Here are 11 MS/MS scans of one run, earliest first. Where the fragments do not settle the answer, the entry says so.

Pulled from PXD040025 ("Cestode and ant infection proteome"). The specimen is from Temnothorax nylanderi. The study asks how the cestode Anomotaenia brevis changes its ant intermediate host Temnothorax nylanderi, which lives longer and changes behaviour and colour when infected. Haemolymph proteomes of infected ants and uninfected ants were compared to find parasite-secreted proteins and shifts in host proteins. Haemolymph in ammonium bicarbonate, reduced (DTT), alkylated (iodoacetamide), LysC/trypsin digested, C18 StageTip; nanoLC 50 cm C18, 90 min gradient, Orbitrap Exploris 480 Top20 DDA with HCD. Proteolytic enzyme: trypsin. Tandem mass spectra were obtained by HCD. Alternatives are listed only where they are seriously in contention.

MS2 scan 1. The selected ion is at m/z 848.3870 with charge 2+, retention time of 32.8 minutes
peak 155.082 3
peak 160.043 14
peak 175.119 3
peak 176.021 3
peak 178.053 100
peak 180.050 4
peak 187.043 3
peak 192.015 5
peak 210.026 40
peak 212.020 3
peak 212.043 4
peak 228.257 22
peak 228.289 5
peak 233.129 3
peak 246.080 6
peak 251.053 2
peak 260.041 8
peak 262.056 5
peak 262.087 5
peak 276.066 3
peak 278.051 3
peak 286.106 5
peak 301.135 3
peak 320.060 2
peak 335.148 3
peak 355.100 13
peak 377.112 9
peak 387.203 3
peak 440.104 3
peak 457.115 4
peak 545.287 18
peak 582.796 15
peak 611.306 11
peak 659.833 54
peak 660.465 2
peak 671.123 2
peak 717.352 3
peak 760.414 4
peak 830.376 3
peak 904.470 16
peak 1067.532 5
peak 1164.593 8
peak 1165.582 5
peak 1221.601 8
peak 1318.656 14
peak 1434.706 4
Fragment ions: 659.833 y12^2+ | 545.287 y4 | 904.470 y8 | 582.796 y10^2+ | 1318.656 y12 | 611.306 y11^2+ | 377.112 b3 | 1164.593 y10 | 1221.601 y11 | 1067.532 y9 | 262.087 b2 | 760.414 y6 | 335.148 y2 | 717.352 y13^2+ | 175.119 y1
Best match: TC[Carbamidomethyl]DPGPYGSSKPIC[Carbamidomethyl]R with an M+1 precursor (confidence 0.99)

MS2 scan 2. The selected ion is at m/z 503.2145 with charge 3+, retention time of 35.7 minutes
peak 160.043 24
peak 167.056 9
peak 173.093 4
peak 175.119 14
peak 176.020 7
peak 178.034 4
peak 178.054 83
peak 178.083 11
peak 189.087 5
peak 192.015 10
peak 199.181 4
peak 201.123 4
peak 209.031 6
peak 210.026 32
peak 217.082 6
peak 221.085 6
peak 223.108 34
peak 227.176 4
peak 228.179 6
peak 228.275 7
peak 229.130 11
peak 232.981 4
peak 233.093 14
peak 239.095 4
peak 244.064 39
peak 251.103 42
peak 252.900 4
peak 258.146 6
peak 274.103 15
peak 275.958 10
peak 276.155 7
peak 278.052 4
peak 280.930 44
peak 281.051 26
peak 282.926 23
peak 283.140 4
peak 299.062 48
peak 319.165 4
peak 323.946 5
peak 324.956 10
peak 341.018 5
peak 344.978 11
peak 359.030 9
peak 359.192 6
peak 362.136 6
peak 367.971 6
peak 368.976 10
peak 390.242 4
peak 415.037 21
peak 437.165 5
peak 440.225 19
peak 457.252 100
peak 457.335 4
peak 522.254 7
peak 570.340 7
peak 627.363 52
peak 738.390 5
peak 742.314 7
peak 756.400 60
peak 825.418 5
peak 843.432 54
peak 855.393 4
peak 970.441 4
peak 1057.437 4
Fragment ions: 251.103 a2 | 175.119 y1 | 742.314 y5 | 362.136 b3-H2O | 1057.437 y8 | 970.441 y7 | 855.393 y6
Best match: DYTASDLDEEH[Carbamidomethyl]R (confidence 0.25) or DYTASDLDEE[Carbamidomethyl]HR (confidence 0.05) or DYTASDLDE[Carbamidomethyl]EHR (confidence 0.05)
Localization is not certain.

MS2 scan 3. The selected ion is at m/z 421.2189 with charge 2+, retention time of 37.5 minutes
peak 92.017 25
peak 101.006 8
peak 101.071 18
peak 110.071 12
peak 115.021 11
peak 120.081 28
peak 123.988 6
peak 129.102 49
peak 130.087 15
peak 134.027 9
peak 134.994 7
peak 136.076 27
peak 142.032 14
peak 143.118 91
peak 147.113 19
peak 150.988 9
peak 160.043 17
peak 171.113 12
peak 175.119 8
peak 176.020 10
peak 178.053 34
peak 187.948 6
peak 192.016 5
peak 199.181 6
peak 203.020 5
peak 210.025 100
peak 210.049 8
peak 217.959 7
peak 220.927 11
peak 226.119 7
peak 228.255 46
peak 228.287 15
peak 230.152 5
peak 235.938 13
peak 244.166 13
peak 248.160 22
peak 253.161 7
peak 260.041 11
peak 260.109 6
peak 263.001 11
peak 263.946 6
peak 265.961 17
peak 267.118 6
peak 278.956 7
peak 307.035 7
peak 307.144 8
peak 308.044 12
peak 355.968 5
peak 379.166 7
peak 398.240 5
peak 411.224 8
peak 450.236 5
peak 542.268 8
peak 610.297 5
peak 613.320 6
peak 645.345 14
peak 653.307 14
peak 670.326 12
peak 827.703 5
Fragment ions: 143.118 a2 | 129.102 y1-H2O | 136.076 Y immonium | 248.160 y2 | 147.113 y1 | 101.071 Q immonium | 130.087 y1-NH3 | 653.307 y5-NH3 | 171.113 b2 | 670.326 y5 | 542.268 y4 | 411.224 y3 | 230.152 y2-H2O
Best match: GIQMYTK with an M+1 precursor (confidence 0.99)

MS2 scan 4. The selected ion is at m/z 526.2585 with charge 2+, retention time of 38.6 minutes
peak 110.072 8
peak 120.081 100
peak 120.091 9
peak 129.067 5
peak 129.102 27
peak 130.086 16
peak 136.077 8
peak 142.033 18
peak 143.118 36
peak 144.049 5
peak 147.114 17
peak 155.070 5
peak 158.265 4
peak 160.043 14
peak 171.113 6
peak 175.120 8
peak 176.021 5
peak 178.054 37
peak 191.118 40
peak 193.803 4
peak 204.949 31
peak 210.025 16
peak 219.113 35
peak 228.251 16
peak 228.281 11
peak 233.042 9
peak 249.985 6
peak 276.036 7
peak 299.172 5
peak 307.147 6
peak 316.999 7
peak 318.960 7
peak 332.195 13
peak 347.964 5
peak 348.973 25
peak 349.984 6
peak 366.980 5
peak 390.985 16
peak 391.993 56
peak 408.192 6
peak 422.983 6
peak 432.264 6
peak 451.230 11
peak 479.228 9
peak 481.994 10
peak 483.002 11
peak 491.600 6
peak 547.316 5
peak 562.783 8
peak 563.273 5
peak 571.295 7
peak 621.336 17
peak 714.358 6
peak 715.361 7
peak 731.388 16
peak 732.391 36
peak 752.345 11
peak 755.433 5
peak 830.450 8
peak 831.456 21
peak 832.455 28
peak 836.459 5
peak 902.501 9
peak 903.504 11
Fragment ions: 143.118 a2 | 129.102 y1-H2O | 147.114 y1 | 130.086 y1-NH3 | 752.345 y6 | 479.228 y4 | 307.147 y2 | 171.113 b2 | 408.192 y3 | 299.172 b3
Best match: GLQC[Carbamidomethyl]IATC[Carbamidomethyl]K with an M+1 precursor (confidence 0.90)

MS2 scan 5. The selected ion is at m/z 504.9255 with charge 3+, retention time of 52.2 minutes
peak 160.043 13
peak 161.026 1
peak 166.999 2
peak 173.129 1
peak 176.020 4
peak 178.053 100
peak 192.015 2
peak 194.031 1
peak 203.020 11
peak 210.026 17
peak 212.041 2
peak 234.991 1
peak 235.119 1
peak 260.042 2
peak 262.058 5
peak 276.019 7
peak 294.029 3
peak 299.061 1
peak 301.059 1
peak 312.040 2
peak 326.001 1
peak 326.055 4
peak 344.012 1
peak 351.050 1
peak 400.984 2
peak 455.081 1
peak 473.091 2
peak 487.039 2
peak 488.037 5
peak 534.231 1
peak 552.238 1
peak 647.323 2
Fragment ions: 647.323 y5 | 534.231 b5-H2O | 235.119 b2 | 552.238 b5
Best match: HPETSLTVEEIEK with an M+1 precursor (confidence 0.60)

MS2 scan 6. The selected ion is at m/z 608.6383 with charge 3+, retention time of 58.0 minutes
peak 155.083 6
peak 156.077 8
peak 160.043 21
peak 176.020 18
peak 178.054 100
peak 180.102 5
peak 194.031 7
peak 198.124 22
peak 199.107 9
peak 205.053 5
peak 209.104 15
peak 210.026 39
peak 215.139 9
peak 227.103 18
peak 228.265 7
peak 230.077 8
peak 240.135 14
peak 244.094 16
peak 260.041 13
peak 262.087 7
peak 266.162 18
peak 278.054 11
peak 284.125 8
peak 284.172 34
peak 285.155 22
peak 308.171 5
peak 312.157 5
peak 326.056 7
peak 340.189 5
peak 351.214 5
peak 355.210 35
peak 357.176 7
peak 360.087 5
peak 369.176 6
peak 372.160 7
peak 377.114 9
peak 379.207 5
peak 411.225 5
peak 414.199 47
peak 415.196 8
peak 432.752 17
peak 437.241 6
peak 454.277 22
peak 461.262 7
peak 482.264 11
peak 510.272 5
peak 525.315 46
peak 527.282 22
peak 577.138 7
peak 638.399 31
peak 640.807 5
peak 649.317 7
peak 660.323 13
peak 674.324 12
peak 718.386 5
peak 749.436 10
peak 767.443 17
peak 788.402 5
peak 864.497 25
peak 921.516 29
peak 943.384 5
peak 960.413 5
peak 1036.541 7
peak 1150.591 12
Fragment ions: 414.199 b3 | 525.315 y5 | 355.210 y3 | 284.172 y2 | 638.399 y6 | 921.516 y9 | 864.497 y8 | 527.282 b4 | 454.277 y4 | 285.155 b2 | 227.103 internal-PE | 266.162 y2-H2O | 767.443 y7 | 432.752 y8^2+ | 244.094 internal-NE | 209.104 internal-AH | 1150.591 y11 | 674.324 b5 | 749.436 y7-H2O | 377.114 internal-M[Oxidation]ND | 199.107 internal-PE-CO | 284.125 internal-GPE | 230.077 internal-ND | 357.176 internal-NEI | 262.087 internal-M[Oxidation]N | 649.317 y12^2+ | 461.262 y9^2+ | 1036.541 y10 | 155.083 internal-GP | 379.207 internal-AVAH | 960.413 b8 | 340.189 internal-PEL | 411.225 internal-PELA | 640.807 y12-NH3^2+ | 308.171 internal-VAH | 943.384 b8-NH3
Best match: [Carbamidomethyl]-LNEIM[Oxidation]NDGPELAVAHK (confidence 0.75)

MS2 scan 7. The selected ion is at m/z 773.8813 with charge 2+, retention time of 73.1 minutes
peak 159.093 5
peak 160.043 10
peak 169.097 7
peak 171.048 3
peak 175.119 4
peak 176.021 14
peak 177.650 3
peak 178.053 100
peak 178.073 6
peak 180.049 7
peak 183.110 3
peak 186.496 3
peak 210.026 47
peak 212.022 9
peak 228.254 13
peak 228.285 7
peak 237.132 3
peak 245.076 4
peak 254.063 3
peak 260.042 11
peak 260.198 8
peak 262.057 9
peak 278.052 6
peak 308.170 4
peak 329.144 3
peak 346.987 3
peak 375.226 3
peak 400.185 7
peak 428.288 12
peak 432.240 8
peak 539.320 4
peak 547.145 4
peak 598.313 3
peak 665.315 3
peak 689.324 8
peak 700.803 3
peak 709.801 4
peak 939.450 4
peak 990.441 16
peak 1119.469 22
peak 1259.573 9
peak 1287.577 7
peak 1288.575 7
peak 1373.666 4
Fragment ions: 1119.469 b8 | 990.441 b7 | 428.288 y4 | 1259.573 a10 | 689.324 b5 | 260.198 y2 | 432.240 b3 | 1288.575 b10 isotope | 1287.577 b10 | 159.093 W immonium | 539.320 y5-H2O
Best match: [Carbamidomethyl]-RAFPC[Carbamidomethyl]WDEPALK (confidence 0.35)

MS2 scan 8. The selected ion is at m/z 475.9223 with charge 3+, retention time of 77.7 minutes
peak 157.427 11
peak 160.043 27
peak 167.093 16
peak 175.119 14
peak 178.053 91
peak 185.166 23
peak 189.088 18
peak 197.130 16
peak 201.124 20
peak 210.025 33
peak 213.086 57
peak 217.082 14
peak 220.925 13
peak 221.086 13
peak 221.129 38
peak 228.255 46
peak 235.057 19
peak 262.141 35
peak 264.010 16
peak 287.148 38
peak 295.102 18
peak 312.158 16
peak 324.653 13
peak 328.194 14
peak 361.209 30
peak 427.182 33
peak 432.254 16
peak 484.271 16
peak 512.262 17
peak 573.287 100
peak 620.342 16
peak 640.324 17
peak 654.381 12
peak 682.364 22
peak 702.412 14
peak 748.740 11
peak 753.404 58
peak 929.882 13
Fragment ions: 573.287 y5 | 753.404 b8 | 287.148 y5^2+ | 262.141 y2 | 427.182 internal-PDVD | 361.209 y3 | 682.364 b7 | 512.262 b5 | 312.158 internal-VPD | 484.271 a5
Best match: GFGHIGIAVPDVDK with an M+1 precursor (confidence 0.85)

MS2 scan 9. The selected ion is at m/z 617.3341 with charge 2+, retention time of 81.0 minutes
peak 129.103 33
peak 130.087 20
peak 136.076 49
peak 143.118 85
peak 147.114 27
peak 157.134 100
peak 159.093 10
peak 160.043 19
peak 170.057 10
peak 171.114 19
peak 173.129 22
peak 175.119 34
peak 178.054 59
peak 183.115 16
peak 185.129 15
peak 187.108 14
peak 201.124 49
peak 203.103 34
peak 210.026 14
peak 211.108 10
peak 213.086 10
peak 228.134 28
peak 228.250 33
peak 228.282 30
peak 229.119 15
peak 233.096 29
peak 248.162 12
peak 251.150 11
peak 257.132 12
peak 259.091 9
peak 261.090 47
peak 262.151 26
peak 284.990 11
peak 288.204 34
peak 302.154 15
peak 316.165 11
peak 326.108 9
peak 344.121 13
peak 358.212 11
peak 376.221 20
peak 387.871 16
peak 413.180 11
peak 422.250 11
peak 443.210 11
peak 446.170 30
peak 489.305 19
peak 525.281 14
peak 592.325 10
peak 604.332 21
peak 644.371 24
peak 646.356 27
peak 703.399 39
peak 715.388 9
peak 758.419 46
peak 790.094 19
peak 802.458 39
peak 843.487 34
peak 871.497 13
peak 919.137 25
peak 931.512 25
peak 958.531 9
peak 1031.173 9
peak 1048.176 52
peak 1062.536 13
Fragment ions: 143.118 a2 | 703.399 y6 | 129.103 y1-H2O | 147.114 y1 | 931.512 y8 | 604.332 y5 | 376.221 y3 | 130.087 y1-NH3 | 171.114 b2 | 489.305 y4 | 302.154 b3 | 248.162 y2 | 358.212 y3-H2O
Best match: GIMEVVDIQTK with an M+1 precursor (confidence 0.99)

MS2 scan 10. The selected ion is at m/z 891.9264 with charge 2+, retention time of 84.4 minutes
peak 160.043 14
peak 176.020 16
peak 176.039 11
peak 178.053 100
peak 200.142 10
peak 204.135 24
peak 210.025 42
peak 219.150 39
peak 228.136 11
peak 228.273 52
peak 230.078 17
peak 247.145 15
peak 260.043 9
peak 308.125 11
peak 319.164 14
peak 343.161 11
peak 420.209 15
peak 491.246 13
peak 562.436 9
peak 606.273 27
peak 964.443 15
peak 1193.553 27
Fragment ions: 219.150 a2 | 1193.553 y11 | 606.273 y6 | 204.135 y2 | 420.209 y4 | 247.145 b2 | 964.443 y9 | 319.164 y3 | 491.246 y5 | 343.161 internal-DNI
Best match: FVDNITQNMIDATDGK with an M+1 precursor (confidence 0.99)

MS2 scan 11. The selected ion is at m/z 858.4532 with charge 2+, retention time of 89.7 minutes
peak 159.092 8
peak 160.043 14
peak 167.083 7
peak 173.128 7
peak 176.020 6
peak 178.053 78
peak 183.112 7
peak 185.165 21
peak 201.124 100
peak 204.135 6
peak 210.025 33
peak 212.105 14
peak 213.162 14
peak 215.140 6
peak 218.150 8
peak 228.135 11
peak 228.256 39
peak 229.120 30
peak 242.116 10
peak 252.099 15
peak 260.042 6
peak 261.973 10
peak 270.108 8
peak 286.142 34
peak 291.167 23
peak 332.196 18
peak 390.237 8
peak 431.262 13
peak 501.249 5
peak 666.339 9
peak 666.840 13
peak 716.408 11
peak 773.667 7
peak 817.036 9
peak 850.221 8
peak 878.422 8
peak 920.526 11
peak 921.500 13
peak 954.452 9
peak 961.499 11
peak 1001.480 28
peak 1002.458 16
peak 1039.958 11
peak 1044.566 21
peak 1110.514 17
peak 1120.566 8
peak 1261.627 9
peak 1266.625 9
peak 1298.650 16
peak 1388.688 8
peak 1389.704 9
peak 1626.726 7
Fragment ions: 201.124 y2-NH3 | 185.165 a2 | 332.196 y3 | 213.162 b2 | 212.105 internal-GPG | 431.262 y4 | 666.840 y13^2+ isotope | 716.408 y6 | 666.339 y13^2+ | 1266.625 b13-H2O | 159.092 W immonium | 218.150 y2 | 1388.688 y14 | 1120.566 y10
Best match: VINGPGGAEGFWVVNAK with an M+1 precursor (confidence 0.98)